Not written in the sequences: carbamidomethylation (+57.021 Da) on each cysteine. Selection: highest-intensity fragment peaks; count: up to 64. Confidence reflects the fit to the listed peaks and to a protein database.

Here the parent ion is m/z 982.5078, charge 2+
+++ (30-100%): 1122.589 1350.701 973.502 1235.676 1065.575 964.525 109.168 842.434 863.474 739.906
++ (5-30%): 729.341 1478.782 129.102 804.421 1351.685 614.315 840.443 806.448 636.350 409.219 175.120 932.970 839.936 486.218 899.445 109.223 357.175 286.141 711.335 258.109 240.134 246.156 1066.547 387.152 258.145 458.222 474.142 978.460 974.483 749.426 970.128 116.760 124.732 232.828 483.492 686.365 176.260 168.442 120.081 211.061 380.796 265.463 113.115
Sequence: VGEAEKDLGTTGGINLYAR - 0.99
Elemental formula: C84H138N24O30 | Error: -0.0 ppm | Share of listed intensity explained: 80% | Cleavages seen: 16 of 18 | Protein: Importin subunit alpha (AXG93_154s1720, A0A176VIB3) | Measured neutral mass: 1963.001 Da
Identified fragments: 129.10 [a2] | 175.12 [y1] | 246.16 [y2] | 258.11 [int(GEA)] | 258.15 [a3] | 286.14 [b3] | 357.18 [b4] | 387.15 [int(GEAE)] | 409.22 [y3] | 458.22 [a5] | 486.22 [b5] | 614.32 [b6] | 636.35 [y5] | 711.34 [b7-H2O] | 729.34 [b7] | 739.91 [y14++] | 749.43 [y6] | 804.42 [y15++] | 806.45 [y7] | 839.94 [y16++] | 840.44 [y16++ isotope] | 842.43 [b8] | 863.47 [y8] | 899.45 [b9] | 932.97 [y18++] | 964.53 [y9] | 973.50 [precursor-H2O++] | 1065.58 [y10] | 1122.59 [y11] | 1235.68 [y12] | 1350.70 [y13] | 1478.78 [y14]

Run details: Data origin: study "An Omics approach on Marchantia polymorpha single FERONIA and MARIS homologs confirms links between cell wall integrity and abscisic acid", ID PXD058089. Biological source: Marchantia polymorpha. Experimental condition: run type: fraction series; material: thallus with rhizoids; pooled conditions: Tak-1, Tak-2, Mpfer-1, Mpmri-1; extract: strong cation exchange fractionation; fraction: SCX fraction 8. Protease for the digest: trypsin. The peptide ions were fragmented by HCD; the mass spectrometer was Q Exactive Plus.